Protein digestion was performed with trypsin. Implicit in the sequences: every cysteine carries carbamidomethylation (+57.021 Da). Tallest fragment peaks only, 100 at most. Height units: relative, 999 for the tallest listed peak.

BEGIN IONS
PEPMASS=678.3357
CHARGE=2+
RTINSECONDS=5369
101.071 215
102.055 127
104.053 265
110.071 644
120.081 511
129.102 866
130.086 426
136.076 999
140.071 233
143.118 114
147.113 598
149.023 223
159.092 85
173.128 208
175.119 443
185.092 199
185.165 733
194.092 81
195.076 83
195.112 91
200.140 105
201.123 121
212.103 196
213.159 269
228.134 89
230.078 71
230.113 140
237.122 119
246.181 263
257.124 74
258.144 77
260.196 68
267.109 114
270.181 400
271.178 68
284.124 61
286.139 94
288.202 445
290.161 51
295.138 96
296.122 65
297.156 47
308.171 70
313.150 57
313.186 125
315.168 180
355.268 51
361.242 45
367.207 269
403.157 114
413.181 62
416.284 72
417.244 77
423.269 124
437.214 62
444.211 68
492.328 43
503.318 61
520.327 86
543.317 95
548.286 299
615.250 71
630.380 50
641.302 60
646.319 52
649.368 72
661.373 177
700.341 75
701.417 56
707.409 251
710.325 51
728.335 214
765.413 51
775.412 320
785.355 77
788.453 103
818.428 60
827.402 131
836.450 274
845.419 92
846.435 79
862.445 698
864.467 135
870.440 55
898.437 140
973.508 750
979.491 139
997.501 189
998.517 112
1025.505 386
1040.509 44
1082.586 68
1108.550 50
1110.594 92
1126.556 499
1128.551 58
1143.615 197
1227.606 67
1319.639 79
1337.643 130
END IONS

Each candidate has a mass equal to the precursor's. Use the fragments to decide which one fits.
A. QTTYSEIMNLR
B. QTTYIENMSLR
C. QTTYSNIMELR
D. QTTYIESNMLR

Chosen: C (QTTYSNIMELR). Matched ions (b and y): 8 for A, 7 for B, 11 for C and 7 for D.

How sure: very high, 99%
Annotation: immonium Y = 136.076; y7 = 862.445; y9 = 1126.556; y2 = 288.202; y1 = 175.119; y8 = 1025.505; y6 = 775.412; y4 = 548.286; immonium M = 104.053; a1 = 101.071; b2-H2O = 212.103; SNI internal = 315.168; y5 = 661.373; b2 = 230.113; immonium E = 102.055; y7-NH3 = 845.419; y3 = 417.244; y2-NH3 = 271.178; y10 = 1227.606; b3-H2O = 313.150; y9-H2O = 1108.550; SNI-H2O internal = 297.156
Looks chimeric with: VIGIHEGFSGLVK (2+), giving y1 = 147.113; b2 = 213.159; y2 = 246.181; b3 = 270.181; y4 = 416.284; y5 = 503.318; b5 = 520.327; b6 = 649.368; y7 = 707.409; y8 = 836.450; y9 = 973.508; b11 = 1110.594; y11 = 1143.615